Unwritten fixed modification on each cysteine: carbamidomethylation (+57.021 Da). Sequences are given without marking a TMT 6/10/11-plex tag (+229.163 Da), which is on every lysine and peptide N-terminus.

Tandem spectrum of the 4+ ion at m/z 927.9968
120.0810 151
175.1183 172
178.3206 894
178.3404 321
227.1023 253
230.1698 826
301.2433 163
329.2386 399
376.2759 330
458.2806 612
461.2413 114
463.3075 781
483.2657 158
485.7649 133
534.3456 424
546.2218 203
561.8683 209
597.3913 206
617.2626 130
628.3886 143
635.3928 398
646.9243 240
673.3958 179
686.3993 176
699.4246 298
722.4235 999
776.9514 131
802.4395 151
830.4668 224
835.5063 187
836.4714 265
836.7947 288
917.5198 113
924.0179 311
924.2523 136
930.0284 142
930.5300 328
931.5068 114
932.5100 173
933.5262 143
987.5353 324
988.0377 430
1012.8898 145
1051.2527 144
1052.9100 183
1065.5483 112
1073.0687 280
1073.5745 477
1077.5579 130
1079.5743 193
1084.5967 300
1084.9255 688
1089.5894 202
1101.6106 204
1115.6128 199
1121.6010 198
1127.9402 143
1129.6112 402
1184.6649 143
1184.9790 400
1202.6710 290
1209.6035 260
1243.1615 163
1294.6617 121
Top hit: VLGEAMTGISQNAKN[+0.9840]GNLPEFGDAISTASK
Match probability: 90%
Alternatives: VLGEAMTGISQN[+0.9840]AKNGNLPEFGDAISTASK, 5%
Formula: C152[13C]12H269N38[15N]3O53S; Precursor mass error: -1.8 ppm; Taxon: Homo sapiens; Precursor neutral mass: 3707.958 Da; Residues the ladder does not order: L2-E4, G8-I9, S10-K14, G16-N17, P19-A24
Peak labels, taking the likeliest candidate:
y1: 376.2759
y2: 463.3075
y3: 534.3456
y4: 635.3928
y5: 722.4235
y6: 835.5063
b1: 329.2386
b4: 628.3886
b5: 699.4246
b6: 830.4668
b7: 931.5068
b9: 1101.6106
b14 2+: 930.0284
b15 2+: 987.5353
b17 2+: 1073.0687
b18 2+: 1129.6112
a1: 301.2433
int(PEFGD): 546.2218
F immonium: 120.0810
whole tag: 230.1698
b15 2+ isotope: 988.0377
b17 2+ isotope: 1073.5745

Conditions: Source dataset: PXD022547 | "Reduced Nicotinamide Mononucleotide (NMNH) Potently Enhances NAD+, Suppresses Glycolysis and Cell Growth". In terms of species, the sample is from Homo sapiens. Proteins extracted in 8 M urea, reduced, alkylated, trypsin digested 14 h, TMT sixplex labelled, pooled, desalted, HPLC fractionated; nano-LC-MS/MS on Orbitrap Fusion Lumos in data-dependent acquisition. Conditions of this sample: material: cultured cells. Proteins were digested with trypsin. Which instrument and fragmentation? Orbitrap Fusion Lumos and HCD.